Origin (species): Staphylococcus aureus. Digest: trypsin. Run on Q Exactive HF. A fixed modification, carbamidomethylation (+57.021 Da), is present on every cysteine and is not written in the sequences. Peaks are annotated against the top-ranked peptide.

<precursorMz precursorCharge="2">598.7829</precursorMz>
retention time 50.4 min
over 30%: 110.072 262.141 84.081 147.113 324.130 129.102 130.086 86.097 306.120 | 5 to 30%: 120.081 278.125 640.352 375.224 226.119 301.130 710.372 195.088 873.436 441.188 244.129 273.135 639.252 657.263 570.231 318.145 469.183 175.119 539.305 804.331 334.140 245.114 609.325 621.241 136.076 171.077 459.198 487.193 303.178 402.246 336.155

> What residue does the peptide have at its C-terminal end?
Lysine, i.e. K.

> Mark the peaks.
147.113 → y_1 +K
262.141 → y_2 +D
375.224 → y_3 +I
609.325 → y_5 +SF
710.372 → y_6 +T
873.436 → y_7 +Y
324.130 → b_3 +EGH
487.193 → b_4 +Y
129.102 → y_1-H2O
130.086 → y_1-NH3
244.129 → y_2-H2O
245.114 → y_2-NH3
306.120 → b_3-H2O
469.183 → b_4-H2O
570.231 → b_5-H2O
657.263 → b_6-H2O
804.331 → b_7-H2O
459.198 → a_4
195.088 → internal GH
273.135 → internal HY-CO
301.130 → internal HY
318.145 → internal TSF-H2O
336.155 → internal TSF
84.081 → immonium K-NH3
86.097 → immonium L/I
110.072 → immonium H
120.081 → immonium F
136.076 → immonium Y

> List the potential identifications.
EGHYTSFIDK
Confidence: very strong, 99%

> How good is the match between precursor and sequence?
The m/z calculates to 598.7828, so the error is +0.2 ppm.

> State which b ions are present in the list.
b3 and b4.

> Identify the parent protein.
Uncharacterized epimerase/dehydratase SAV0553 (SAV0553, Q99W56), residues 197 to 206.